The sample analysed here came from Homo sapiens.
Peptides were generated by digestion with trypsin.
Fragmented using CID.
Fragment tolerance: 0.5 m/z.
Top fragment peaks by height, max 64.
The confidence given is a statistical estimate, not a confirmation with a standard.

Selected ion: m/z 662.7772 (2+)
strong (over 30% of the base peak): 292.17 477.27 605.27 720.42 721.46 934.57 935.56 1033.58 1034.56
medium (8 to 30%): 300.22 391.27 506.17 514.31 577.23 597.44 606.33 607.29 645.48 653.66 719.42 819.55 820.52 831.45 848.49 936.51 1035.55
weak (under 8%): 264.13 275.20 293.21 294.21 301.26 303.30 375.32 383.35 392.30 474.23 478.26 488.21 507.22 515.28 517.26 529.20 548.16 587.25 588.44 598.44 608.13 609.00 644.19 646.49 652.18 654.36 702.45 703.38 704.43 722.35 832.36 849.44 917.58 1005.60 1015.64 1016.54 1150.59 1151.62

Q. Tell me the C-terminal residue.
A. Arginine, i.e. R.

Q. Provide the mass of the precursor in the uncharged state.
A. 1323.540 Da, from (m/z − 1.00728) × 2.

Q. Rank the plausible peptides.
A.
* MC(cam)VDVNEC(pam)QR 90%

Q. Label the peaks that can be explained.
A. 264.13 (a2); 292.17 (b2); 303.30 (y2); 391.27 (b3); 392.30 (b3 13C); 477.27 (y3); 488.21 (b4-18); 506.17 (b4); 507.22 (b4 13C); 587.25 (b5-18); 597.44 (y9^2+); 605.27 (b5); 653.66 (p-18^2+); 719.42 (b6); 720.42 (y5); 721.46 (y5 13C); 819.55 (y6); 820.52 (y6 13C); 831.45 (b7-17); 832.36 (b7-17 13C); 848.49 (b7); 849.44 (b7 13C); 934.57 (y7); 935.56 (y7 13C); 1005.60 (b8-17); 1015.64 (y8-18); 1016.54 (y8-17); 1033.58 (y8); 1034.56 (y8 13C); 1150.59 (b9); 1151.62 (b9 13C)

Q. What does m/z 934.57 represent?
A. m/z 934.57 is assigned as y7, that is, the last 7 residues (DVNECQR), charge 1+.

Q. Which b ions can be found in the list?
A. b2, b3, b4, b5, b6, b7 and b9.

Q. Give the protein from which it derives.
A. Fibulin-1 (FBLN1, P23142), residues 396 to 405.

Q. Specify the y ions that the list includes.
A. y2, y3, y5, y6, y7, y8 and y9.